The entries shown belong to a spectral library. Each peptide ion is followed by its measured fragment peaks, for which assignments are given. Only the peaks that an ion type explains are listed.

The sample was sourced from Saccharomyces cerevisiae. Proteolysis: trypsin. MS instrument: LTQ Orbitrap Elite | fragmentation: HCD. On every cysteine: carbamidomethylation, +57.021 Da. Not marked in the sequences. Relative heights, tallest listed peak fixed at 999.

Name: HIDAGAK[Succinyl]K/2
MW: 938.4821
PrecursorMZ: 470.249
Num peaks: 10
147.113 144 y1
223.156 688 a2
251.151 543 b2
375.230 63 y2
461.245 115 parent-H2O(2+)
565.273 159 b6
574.328 147 y5
689.348 999 y6
793.396 132 b7
802.432 354 y7
Reliability: 0.98

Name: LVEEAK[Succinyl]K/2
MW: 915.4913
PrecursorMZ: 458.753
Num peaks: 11
129.103 37 y1-H2O
147.113 22 y1
185.165 554 a2
213.160 282 b2
402.212 47 y6(2+)
446.263 44 y3
449.749 25 parent-H2O(2+)
575.307 133 y4
686.334 110 y5-H2O
704.348 999 y5
803.415 207 y6
Reliability: 0.98

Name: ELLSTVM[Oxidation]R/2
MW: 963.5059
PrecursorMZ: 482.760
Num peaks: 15
201.123 67 int. LS
215.139 568 a2
225.124 113 b2-H2O
243.133 402 b2
305.155 39 y5(2+)
322.154 68 y2
338.207 128 b3-H2O
361.696 132 y6(2+)
421.222 136 y3
458.275 40 y4-CH4SO
522.270 346 y4
545.305 188 y5-CH4SO
609.302 999 y5
658.391 143 y6-CH4SO
722.387 703 y6
Reliability: 0.99

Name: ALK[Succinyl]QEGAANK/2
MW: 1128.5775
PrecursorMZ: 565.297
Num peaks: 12
129.102 99 y1-H2O
157.133 370 a2
261.157 107 y2
413.242 385 b3
460.254 278 y5
473.236 999 y8(2+)
529.783 227 y9(2+)
556.791 245 parent-NH3(2+)
589.296 458 y6
700.334 179 y7-NH3
717.349 680 y7
945.465 923 y8
Reliability: 0.99